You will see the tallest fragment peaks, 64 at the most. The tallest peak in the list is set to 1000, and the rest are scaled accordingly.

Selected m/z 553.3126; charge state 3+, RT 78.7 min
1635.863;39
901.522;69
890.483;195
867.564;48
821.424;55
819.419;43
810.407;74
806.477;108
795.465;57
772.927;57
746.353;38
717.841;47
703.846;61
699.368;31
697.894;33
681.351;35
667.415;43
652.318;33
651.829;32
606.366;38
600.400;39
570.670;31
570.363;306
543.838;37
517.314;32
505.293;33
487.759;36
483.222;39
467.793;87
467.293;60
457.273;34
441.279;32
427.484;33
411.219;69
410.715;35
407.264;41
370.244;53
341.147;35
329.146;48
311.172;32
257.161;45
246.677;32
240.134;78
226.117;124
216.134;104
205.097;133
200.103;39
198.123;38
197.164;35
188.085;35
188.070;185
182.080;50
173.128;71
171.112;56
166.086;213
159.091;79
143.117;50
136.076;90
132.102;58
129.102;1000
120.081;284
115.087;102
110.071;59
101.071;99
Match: KQLSLPQQEAQKIF, very strong
Modifications: none
Monoisotopic mass: 1656.9199 Da
Error: -2.4 ppm
Explained intensity: 28%
Bonds covered: 9 of 13
From protein: AP-2 complex subunit alpha-1 (AP2A1, O95782)
Protein positions: 880-893
Measured neutral mass: 1656.916 Da
Stretches of unproven order: K1-Q2, Q8-E9, A10-Q11, K12-I13
Fragment ions:
- 166.086: y1+
- 407.264: y3+
- 606.366: y5+
- 257.161: b2+
- 370.244: b3+
- 457.273: b4+
- 570.363: b5+
- 667.415: b6+
- 795.465: b7+
- 517.314: y4-H2O+
- 487.759: y8-NH3++
- 240.134: b2-NH3+
- 120.081: b2-H2O++
- 329.146: internal-QEA
- 441.279: internal-AQKI
- 483.222: internal-PQQE
- 101.071: imm(Q)

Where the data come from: Species: Homo sapiens. The sample: material: prefrontal cortex, sarkosyl-insoluble filament extract; clinical group: FTLD-TDP type C; extract: sarkosyl-insoluble, chymotrypsin digest; fraction: 5. The proteins had been digested by chymotrypsin. Instrument: Q Exactive Plus (fragmentation by HCD).